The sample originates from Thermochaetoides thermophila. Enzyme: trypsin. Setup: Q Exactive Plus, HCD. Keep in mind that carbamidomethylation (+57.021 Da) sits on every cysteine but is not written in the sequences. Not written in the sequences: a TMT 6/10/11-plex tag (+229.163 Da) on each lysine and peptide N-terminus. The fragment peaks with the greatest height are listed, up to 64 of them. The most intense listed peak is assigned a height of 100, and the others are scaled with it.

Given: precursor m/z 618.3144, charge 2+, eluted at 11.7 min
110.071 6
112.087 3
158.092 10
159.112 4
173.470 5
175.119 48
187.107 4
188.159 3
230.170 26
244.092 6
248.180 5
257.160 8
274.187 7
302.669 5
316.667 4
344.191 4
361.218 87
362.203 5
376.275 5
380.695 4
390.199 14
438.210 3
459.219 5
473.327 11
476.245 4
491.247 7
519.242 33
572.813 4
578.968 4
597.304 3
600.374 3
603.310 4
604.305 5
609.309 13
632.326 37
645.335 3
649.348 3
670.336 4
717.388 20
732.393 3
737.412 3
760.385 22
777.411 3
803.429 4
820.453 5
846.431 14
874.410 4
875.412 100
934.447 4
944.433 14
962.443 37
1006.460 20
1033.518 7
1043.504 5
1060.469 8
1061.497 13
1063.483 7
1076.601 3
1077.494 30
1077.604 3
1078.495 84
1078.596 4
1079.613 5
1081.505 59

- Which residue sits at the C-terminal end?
  Arginine, i.e. R.

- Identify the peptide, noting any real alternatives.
  CEIQDSVR (prob. 99%)

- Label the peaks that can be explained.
  112.087 Imm-R-NH3; 158.092 y1-NH3; 159.112 internal-SV-CO; 175.119 y1; 187.107 internal-SV; 230.170 intact tag; 244.092 internal-QD; 257.160 y2-NH3; 274.187 y2; 344.191 y3-NH3; 361.218 y3; 362.203 a1; 390.199 b1; 459.219 y4-NH3; 476.245 y4; 491.247 a2; 519.242 b2; 604.305 y5; 609.309 parent-H2O++; 632.326 b3; 717.388 y6; 732.393 a4; 760.385 b4; 846.431 y7; 875.412 b5; 934.447 a6; 944.433 b6-H2O; 962.443 b6; 1043.504 b7-H2O